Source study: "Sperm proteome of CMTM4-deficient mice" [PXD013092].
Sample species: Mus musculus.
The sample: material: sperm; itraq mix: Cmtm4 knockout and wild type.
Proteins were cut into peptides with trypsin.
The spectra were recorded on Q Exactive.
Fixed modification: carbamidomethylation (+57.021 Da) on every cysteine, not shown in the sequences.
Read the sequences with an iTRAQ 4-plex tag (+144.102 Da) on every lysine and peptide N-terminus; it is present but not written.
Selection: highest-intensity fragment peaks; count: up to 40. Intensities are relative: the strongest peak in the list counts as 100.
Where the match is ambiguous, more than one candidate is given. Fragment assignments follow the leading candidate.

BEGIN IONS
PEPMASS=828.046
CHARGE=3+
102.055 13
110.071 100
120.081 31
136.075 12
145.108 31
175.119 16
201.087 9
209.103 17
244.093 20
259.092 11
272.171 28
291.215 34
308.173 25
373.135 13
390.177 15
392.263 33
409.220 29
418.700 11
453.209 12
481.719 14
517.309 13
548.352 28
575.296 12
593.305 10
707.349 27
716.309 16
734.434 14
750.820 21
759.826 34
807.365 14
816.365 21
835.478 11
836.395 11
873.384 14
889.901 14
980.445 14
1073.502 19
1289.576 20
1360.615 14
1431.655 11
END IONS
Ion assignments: none made
Call: no confident match
Neutral mass: 2481.116 Da